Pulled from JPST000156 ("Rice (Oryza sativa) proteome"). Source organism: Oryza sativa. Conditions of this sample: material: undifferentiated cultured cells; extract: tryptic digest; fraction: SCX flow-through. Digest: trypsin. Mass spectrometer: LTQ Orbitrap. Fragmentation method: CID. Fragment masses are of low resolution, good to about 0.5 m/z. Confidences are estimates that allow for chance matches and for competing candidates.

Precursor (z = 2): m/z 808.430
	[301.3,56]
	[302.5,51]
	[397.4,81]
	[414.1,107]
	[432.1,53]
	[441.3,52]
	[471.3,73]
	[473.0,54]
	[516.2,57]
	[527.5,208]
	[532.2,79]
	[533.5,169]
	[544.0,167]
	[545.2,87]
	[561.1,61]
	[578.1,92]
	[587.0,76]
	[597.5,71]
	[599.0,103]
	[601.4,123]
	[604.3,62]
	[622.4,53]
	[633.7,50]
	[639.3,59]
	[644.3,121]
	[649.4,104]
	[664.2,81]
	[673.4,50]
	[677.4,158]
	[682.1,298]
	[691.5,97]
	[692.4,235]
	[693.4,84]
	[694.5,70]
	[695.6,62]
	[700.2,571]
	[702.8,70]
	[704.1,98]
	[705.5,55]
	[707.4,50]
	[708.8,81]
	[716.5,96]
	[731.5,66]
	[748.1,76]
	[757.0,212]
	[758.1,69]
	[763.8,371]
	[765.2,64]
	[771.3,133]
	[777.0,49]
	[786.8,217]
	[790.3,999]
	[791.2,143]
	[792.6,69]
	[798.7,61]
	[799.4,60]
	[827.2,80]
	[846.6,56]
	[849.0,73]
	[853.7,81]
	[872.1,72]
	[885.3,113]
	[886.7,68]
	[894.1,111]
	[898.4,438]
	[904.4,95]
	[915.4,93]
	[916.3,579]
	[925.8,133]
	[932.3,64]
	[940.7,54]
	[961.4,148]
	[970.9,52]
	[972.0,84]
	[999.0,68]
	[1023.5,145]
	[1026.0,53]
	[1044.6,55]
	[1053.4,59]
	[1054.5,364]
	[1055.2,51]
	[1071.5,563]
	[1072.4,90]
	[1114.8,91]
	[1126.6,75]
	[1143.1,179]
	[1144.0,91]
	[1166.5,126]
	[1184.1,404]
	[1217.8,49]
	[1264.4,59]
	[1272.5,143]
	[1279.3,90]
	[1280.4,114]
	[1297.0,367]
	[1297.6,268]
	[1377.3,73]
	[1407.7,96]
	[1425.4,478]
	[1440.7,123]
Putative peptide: TIEEAGVANSVIIQTA
How sure: almost certain
Mods: none
Monoisotopic mass: 1614.8465 Da
Ion assignments:
432.1 y4
473.0 b4
516.2 a5
544.0 b5
601.4 b6
644.3 y6
682.1 b7-H2O
700.2 b7
731.5 y7
771.3 b8
799.4 parent-H2O²⁺
827.2 y8-H2O
885.3 b9
916.3 y9
1053.4 b11-H2O
1071.5 b11
1166.5 b12-H2O
1272.5 y13
1280.4 b13-NH3
1297.6 b13
1407.7 b14-H2O
1425.4 b14